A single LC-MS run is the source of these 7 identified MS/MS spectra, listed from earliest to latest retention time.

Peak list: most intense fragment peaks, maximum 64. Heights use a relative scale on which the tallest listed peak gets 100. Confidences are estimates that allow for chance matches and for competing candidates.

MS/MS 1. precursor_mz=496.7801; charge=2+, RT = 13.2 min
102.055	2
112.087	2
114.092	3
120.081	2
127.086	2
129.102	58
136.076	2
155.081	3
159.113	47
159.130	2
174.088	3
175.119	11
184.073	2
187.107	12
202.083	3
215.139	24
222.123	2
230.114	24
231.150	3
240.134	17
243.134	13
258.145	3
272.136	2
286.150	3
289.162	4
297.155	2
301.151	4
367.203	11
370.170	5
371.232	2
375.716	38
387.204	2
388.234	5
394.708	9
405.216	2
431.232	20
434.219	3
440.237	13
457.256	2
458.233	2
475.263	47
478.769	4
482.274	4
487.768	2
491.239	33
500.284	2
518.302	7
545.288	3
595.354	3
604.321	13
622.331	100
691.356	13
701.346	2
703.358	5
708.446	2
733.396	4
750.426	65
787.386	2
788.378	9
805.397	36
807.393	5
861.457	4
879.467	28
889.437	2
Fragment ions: Imm-E at 102.055; Imm-R-NH3 at 112.087; Imm-F at 120.081; y1 at 175.119; a2 at 215.139; internal EK-H2O at 240.134; b2 at 243.134; internal EK at 258.145; y2-NH3 at 272.136; y2 at 289.162; y6-NH3(2+) at 367.203; b3 at 371.232; y6(2+) at 375.716; internal EKF-H2O at 387.204; y3 at 388.234; internal EKF at 405.216; y7-H2O(2+) at 431.232; y7(2+) at 440.237; y4-H2O at 457.256; y4-NH3 at 458.233; y4 at 475.263; b4-H2O at 500.284; b4 at 518.302; y5-H2O at 604.321; y5 at 622.331; y6-NH3 at 733.396; y6 at 750.426; y7-H2O at 861.457; y7 at 879.467
Candidate sequences:
#1 IEKFSVNR, 0.99
Calculated mass: 991.5451 Da; Error: +0.6 ppm; Matched intensity: 58%; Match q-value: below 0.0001
Probably co-isolated: SVNSIGMQR, charge 2, m/z 496.25; its peaks: b2 at 187.107; b3 at 301.151; y3 at 434.219; y4 at 491.239; y6 at 691.356; y7 at 805.397

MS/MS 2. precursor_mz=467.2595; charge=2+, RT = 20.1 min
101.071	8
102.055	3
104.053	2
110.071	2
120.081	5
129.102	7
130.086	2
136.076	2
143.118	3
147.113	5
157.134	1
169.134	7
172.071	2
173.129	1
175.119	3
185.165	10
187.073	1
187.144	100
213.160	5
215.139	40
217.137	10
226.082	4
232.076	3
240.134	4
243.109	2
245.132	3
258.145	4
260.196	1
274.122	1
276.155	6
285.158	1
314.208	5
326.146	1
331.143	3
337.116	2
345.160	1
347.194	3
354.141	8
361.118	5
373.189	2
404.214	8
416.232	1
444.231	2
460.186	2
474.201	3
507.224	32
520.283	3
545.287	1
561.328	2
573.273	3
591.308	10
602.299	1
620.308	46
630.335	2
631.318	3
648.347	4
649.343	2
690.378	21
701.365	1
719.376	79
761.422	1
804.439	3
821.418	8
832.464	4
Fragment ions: Imm-E at 102.055; y1-H2O at 129.102; y1-NH3 at 130.086; y1 at 147.113; internal LV-CO at 185.165; a2 at 187.144; internal LV at 213.160; b2 at 215.139; internal CGA at 232.076; y2-H2O at 258.145; internal ICG at 274.122; y2 at 276.155; b3 at 314.208; internal ICGA at 345.160; y3 at 347.194; internal CGAE at 361.118; internal VICG at 373.189; y4 at 404.214; y5 at 507.224; y6-H2O at 602.299; y6 at 620.308; y7-H2O at 701.365; y7 at 719.376; y8 at 832.464
Candidate sequences:
#1 TLVICGAEK, 0.99
Calculated mass: 932.5001 Da; Error: +4.6 ppm; Matched intensity: 72%; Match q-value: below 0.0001

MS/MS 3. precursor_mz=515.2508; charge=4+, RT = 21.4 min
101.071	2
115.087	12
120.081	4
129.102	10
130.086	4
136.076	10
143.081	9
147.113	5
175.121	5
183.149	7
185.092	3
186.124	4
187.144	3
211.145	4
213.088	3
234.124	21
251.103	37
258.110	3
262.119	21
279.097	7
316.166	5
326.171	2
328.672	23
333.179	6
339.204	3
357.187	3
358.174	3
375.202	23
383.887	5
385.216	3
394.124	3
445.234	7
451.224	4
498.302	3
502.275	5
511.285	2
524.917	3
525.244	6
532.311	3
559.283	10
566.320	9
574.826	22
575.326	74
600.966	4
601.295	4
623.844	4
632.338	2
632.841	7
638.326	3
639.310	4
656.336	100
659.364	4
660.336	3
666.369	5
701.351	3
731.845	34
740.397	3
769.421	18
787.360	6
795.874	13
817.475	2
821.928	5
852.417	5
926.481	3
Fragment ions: Imm-Q at 101.071; a2 at 115.087; Imm-F at 120.081; Imm-Y at 136.076; b2 at 143.081; y1 at 175.121; b3 at 258.110; b12(3+) at 451.224; y15(3+) at 600.966; y15(3+) iso1 at 601.295; y16(3+) at 639.310; y12(2+) at 731.845; y13-NH3(2+) at 787.360; y13(2+) at 795.874; y14(2+) at 852.417
Candidate sequences:
#1 AADPIQPSHYRDAFANER, 0.90
Calculated mass: 2056.9715 Da; Error: +1.3 ppm; Matched intensity: 19%; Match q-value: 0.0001
Probably co-isolated: NFLPPESAR, charge 2, m/z 515.77; its peaks: b2 at 262.119; b3 at 375.202; y5 at 559.283; y6 at 656.336; y7 at 769.421

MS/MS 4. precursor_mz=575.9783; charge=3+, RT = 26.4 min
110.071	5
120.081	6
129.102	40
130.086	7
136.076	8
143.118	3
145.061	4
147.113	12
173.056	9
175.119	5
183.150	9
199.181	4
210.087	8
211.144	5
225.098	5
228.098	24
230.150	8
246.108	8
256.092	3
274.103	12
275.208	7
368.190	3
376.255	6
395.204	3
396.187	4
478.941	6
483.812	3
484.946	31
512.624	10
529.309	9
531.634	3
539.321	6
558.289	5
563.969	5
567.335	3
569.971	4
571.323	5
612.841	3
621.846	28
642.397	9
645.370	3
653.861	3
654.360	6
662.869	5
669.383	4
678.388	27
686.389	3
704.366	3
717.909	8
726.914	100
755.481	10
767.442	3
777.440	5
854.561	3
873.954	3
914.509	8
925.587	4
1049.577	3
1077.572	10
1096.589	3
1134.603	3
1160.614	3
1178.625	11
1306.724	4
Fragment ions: Imm-F at 120.081; y1-H2O at 129.102; y1-NH3 at 130.086; Imm-Y at 136.076; a2 at 145.061; y1 at 147.113; b2 at 173.056; internal PL-CO at 183.150; internal PL at 211.144; internal TK at 230.150; a3 at 246.108; b3-H2O at 256.092; b3 at 274.103; y2 at 275.208; y3 at 376.255; y12(3+) at 484.946; y4 at 539.321; prec-H2O(3+) at 569.971; y9(2+) at 571.323; y10-H2O(2+) at 612.841; y10(2+) at 621.846; internal PLTARD at 654.360; y11-H2O(2+) at 669.383; y11(2+) at 678.388; y5 at 686.389; y12-H2O(2+) at 717.909; y12(2+) at 726.914; y13(2+) at 777.440
Candidate sequences:
#1 DGTPLTARDLFYTKK, 0.99
Calculated mass: 1724.9097 Da; Error: +1.9 ppm; Matched intensity: 65%; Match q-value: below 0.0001

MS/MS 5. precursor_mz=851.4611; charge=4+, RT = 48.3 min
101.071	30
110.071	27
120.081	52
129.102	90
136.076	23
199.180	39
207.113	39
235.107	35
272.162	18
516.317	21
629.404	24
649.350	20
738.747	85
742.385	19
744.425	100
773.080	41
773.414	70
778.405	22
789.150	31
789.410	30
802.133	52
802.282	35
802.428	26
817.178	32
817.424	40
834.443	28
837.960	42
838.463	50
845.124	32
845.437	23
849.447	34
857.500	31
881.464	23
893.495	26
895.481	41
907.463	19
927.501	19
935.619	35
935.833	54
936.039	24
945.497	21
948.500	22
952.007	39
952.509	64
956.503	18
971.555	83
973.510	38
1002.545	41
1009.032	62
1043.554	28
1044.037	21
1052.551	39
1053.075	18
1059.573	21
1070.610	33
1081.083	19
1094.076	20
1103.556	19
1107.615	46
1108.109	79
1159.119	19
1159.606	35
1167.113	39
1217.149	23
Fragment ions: Imm-Q at 101.071; Imm-Y at 136.076; y4 at 516.317; y5 at 629.404; b17(3+) at 649.350; y6 at 744.425; b21(3+) at 778.405; b23(3+) at 849.447; y7 at 857.500; b15(2+) at 893.495; b8 at 927.501; y8 at 971.555; b17(2+) at 973.510; b18(2+) at 1009.032; b19-H2O(2+) at 1043.554; b19-NH3(2+) at 1044.037; b19(2+) at 1052.551; y9 at 1070.610; b20-H2O(2+) at 1094.076; b21(2+) at 1167.113
Candidate sequences:
#1 KGEEIEKIRQYLQGLCGASTQVNIDIVEIR, 0.90
Calculated mass: 3401.7977 Da; Error: +5.2 ppm; Matched intensity: 31%; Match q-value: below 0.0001

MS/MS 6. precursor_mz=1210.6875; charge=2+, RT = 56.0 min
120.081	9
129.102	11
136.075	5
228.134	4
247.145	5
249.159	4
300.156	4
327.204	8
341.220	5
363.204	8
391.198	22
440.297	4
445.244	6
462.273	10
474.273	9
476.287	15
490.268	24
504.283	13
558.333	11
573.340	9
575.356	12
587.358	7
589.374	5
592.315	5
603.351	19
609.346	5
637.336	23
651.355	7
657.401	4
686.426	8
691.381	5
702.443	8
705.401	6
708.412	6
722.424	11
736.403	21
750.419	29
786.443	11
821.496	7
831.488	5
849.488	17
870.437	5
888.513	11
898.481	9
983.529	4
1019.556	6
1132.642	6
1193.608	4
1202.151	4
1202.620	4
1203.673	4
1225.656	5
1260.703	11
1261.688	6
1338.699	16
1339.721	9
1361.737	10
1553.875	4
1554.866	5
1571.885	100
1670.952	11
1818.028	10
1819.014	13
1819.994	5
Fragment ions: Imm-F at 120.081; y1-H2O at 129.102; Imm-Y at 136.075; internal IN at 228.134; internal VF at 247.145; a2 at 249.159; internal GEI at 300.156; internal GGLV at 327.204; a4 at 363.204; b4 at 391.198; a5 at 476.287; b5 at 504.283; a6 at 575.356; y5 at 589.374; b6 at 603.351; y6 at 702.443; a7 at 722.424; b7 at 750.419; y15(2+) at 786.443; a8 at 821.496; y7 at 831.488; b8 at 849.488; y8 at 888.513; y9 at 1019.556; y10 at 1132.642; y11 at 1203.673; y12 at 1260.703; y13 at 1361.737; y15-H2O at 1553.875; y15-NH3 at 1554.866; y15 at 1571.885; y16 at 1670.952; y17 at 1818.028
Candidate sequences:
#1 IYGGLVFVPLTGALMGEINKLSK, 0.99
Calculated mass: 2419.3549 Da; Error: +2.3 ppm; Matched intensity: 61%; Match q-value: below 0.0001

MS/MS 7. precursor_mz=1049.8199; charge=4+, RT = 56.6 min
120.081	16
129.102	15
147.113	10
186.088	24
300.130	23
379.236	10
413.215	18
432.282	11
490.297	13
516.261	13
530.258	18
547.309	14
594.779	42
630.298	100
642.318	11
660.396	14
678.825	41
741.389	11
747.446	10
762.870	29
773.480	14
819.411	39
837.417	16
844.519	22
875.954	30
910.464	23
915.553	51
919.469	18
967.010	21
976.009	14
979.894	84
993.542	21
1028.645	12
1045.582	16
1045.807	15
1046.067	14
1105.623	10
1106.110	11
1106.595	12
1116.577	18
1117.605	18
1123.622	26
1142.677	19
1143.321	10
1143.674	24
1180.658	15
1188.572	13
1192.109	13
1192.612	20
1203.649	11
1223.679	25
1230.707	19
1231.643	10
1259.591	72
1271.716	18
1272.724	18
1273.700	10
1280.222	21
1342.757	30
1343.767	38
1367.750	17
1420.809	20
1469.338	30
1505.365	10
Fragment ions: Imm-F at 120.081; y1-H2O at 129.102; y1 at 147.113; internal PPAI at 379.236; y5 at 490.297; b10(2+) at 530.258; b11(2+) at 594.779; b12(2+) at 630.298; b13(2+) at 678.825; y7 at 747.446; b15(2+) at 762.870; b16(2+) at 819.411; b17(2+) at 875.954; b18-H2O(2+) at 910.464; b18(2+) at 919.469; b19-H2O(2+) at 967.010; b19(2+) at 976.009; y27(3+) at 979.894; y18(2+) at 993.542; y20(2+) at 1123.622; b23(2+) at 1192.109; b23(2+) iso1 at 1192.612; y22(2+) at 1223.679; y11 at 1230.707; b12 at 1259.591; y23-NH3(2+) at 1271.716; y23(2+) at 1280.222; y26(2+) at 1420.809; y27(2+) at 1469.338
Candidate sequences:
#1 SGNEHRLGAHEAPPAIISIFLGDLLDEIIEQIEKGGTKK, 0.90
Calculated mass: 4195.2277 Da; Error: +5.4 ppm; Matched intensity: 58%; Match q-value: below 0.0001

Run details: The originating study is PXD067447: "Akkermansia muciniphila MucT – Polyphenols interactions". Source species: Akkermansia muciniphila ATCC BAA-835. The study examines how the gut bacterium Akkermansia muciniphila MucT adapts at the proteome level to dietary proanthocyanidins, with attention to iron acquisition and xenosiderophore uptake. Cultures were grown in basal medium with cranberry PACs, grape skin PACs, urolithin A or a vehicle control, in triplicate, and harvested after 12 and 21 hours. Enzyme used for proteolysis: trypsin. Instrument and fragmentation method: Orbitrap Exploris 480, HCD.